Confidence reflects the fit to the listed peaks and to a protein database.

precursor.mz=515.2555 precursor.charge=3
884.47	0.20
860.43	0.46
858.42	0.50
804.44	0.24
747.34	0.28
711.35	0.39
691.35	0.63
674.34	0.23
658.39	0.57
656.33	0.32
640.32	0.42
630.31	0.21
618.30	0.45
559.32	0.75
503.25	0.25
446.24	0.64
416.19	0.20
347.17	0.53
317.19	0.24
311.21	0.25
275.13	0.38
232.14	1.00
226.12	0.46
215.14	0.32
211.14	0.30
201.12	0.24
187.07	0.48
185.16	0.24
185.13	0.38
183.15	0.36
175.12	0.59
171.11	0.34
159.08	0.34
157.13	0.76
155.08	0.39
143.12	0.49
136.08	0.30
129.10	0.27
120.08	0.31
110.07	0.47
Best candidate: LADSEGLFAHADAAR
Match probability: 0.99
Mods: none
Chemical formula: C66H102N20O23
Bonds covered: 7 of 14
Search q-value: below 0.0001
Protein match: Histidinol dehydrogenase (hisD, Q1D4L9)
Residues: 418-432
Taxon: Myxococcus xanthus
Neutral mass: 1542.745 Da
Residues the ladder does not order: L1-A2, D3-L7, A11-D12
Peak identities: 110.07 = imm H | 120.08 = imm F | 157.13 = a2+ | 175.12 = y1+ | 185.13 = b2+ | 317.19 = y3+ | 503.25 = y5+ | 640.32 = y6+ | 711.35 = y7+ | 858.42 = y8+

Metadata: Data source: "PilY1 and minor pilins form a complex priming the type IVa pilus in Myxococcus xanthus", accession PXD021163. Origin (species): Myxococcus xanthus DK 1622. Recorded for this sample: strain: DK1622 derivative. Proteins were digested with trypsin. Which instrument? Q Exactive.